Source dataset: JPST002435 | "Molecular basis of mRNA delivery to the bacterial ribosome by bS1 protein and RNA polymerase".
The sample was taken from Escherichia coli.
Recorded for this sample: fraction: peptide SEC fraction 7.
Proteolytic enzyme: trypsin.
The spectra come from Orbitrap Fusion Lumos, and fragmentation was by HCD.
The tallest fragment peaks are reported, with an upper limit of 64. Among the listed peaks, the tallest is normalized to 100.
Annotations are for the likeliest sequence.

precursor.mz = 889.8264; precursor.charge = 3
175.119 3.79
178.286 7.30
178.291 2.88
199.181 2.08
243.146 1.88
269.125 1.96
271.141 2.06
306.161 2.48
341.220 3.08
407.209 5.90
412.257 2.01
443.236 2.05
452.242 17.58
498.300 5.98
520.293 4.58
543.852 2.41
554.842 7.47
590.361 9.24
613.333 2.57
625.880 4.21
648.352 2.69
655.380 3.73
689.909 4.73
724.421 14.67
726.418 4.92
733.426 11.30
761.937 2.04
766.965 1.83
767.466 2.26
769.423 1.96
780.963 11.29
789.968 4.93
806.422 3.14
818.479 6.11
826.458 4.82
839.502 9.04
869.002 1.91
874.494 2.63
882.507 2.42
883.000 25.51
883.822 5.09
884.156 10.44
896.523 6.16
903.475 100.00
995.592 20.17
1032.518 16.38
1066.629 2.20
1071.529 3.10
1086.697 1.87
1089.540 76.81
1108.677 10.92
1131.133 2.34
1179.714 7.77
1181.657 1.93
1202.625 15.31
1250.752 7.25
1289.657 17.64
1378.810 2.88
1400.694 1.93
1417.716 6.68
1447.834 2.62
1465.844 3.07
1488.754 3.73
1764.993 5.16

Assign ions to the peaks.
y1 175.119 | a2 199.181 | NK internal 243.146 | AAQ internal 271.141 | y2 306.161 | b3 341.220 | y3 407.209 | y8-H2O^2+ 443.236 | y8^2+ 452.242 | b10^2+ 498.300 | y4 520.293 | b11^2+ 554.842 | b12^2+ 590.361 | b13^2+ 625.880 | y5 648.352 | b6 655.380 | b14^2+ 689.909 | b15-H2O^2+ 724.421 | b7 726.418 | b15^2+ 733.426 | b16-H2O^2+ 780.963 | b16^2+ 789.968 | y7 806.422 | b17^2+ 818.479 | b8 839.502 | b18-NH3^2+ 874.494 | b18^2+ 883.000 | p-H2O^3+ 883.822 | p-NH3^3+ 884.156 | b9 896.523 | y8 903.475 | b10 995.592 | y9 1032.518 | y10-H2O 1071.529 | y10 1089.540 | b11 1108.677 | b23^2+ 1131.133 | b12 1179.714 | b24^2+ 1181.657 | y11 1202.625 | b13 1250.752 | y12 1289.657 | b14 1378.810 | y13-NH3 1400.694 | y13 1417.716 | b15-H2O 1447.834 | b15 1465.844 | y14 1488.754 | b18 1764.993

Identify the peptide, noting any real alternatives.
- IINKGEAIGVIAAQSIGEPGTQLTMR (very strong, 99%)

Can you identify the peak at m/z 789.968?
It is b16^2+ at m/z 789.968: the first 16 residues (IINKGEAIGVIAAQSI), charge 2+.

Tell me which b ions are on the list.
b3, b6, b7, b8, b9, b10, b11, b12, b13, b14, b15, b16, b17, b18, b23 and b24.

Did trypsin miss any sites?
Cleavage did not occur after K4; the total is 1.

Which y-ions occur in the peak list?
y1, y2, y3, y4, y5, y7, y8, y9, y10, y11, y12, y13 and y14.